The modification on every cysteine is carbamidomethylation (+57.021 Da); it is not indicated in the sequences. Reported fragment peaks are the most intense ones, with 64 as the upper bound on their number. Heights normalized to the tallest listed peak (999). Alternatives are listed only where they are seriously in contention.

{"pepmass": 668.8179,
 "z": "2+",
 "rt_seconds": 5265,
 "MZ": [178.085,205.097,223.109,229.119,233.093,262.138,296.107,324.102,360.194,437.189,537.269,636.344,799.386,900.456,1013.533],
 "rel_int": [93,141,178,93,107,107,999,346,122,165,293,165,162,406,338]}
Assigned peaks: 262.138 y2 +DK | 537.269 y4 +FQ | 636.344 y5 +V | 799.386 y6 +Y | 900.456 y7 +T | 1013.533 y8 +L | 324.102 b2 +CY | 437.189 b3 +L | 296.107 a2
Possible identities:
1. CYLTYVFQDK, probability 99%
PTMs: only the fixed ones; Intensity explained: 80%; Cleavages seen: 6 of 9; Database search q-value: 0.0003; Source protein: Ubiquitin-ribosomal protein eS31 fusion protein (RvY_00564-1, A0A1D1UN41); Species: Ramazzottius varieornatus; Measured neutral mass: 1335.621 Da; Residues whose order the peaks leave open: C1-Y2, F7-Q8, D9-K10

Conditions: The study's record names Ramazzottius varieornatus and Hypsibius exemplaris. Conditions of this sample: material: storage cells; treatment: starved 48 h. Protein digestion was performed with trypsin. Instrument used: Orbitrap Exploris 480. Fragmentation used: HCD.